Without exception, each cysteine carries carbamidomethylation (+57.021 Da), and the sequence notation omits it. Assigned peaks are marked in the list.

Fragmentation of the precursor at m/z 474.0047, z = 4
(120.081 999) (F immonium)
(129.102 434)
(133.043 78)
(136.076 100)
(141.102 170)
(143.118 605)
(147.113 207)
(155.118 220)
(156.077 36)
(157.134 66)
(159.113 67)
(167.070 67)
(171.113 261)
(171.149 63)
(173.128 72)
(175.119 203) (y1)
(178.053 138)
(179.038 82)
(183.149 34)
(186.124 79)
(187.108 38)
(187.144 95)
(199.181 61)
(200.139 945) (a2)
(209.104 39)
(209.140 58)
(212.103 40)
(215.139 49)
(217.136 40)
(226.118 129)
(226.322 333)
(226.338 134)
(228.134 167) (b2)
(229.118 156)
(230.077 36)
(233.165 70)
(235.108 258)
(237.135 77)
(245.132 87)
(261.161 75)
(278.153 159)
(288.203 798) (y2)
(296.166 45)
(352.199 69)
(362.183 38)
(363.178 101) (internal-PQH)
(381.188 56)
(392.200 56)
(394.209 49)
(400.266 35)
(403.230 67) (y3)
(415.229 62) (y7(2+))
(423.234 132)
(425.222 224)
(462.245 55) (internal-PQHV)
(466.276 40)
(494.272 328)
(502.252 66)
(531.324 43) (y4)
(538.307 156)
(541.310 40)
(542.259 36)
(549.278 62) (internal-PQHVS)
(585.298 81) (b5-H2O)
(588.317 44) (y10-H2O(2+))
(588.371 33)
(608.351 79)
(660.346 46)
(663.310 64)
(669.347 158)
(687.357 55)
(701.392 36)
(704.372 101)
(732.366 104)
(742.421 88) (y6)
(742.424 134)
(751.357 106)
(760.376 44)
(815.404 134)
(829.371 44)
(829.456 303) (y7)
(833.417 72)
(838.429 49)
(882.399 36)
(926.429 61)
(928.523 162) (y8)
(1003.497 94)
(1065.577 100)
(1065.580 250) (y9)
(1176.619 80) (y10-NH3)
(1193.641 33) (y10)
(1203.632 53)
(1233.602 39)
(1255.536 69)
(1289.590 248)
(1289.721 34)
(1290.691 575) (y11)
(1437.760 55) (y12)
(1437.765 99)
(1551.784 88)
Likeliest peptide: NILDFPQHVSPNKDIR, 99%
Modified residues: none | Precursor mass error: -0.4 ppm | Explained intensity: 38% | Bond coverage: 12 of 15 | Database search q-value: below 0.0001 | Source protein: Thimet oligopeptidase (Thop1, P24155) | Location: 80-95 | Species: Rattus norvegicus | Residues whose order the peaks leave open: N1-I2, L3-D4, P11-N12

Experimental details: Organism(s): Rattus norvegicus. Experimental condition: strain: Brown Norway; material: visual cortex. Cleaved with trypsin. The mass spectrometer used for acquisition was Orbitrap Exploris 480.